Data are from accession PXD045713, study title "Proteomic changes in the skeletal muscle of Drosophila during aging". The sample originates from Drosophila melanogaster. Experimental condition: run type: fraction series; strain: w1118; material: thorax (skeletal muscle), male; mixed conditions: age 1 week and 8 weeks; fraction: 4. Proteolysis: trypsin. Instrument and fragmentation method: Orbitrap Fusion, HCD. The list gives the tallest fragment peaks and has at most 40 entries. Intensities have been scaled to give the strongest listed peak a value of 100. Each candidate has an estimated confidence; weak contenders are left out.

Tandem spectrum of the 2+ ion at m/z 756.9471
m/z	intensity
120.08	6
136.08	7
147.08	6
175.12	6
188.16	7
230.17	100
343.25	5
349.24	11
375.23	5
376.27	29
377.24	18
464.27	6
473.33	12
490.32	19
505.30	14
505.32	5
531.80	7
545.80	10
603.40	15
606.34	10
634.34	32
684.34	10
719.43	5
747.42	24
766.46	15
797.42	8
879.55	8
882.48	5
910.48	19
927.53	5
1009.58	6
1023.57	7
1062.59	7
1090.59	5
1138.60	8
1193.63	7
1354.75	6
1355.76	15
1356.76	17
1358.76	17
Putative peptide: (tmt)-FQELYLNK(tmt)
Estimated probability: 99%
Chemical formula: C66[13C]8H115N13[15N]2O18
Calculated monoisotopic mass: 1511.8754 Da
Explained intensity: 66%
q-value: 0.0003
Taxon: Drosophila melanogaster
Precursor neutral mass: 1511.880 Da
Ions assigned: intact tag at 230.17 | b3 at 634.34 | y1 at 376.27 | b4 at 747.42 | b5 at 910.48 | y2 at 490.32 | b1 at 377.24 | y4 at 766.46 | y3 at 603.40 | b2 at 505.30 | a1 at 349.24 | a3 at 606.34 | y5 at 879.55 | Y immonium at 136.08 | b6 at 1023.57 | F immonium at 120.08 | a4 at 719.43 | a5 at 882.48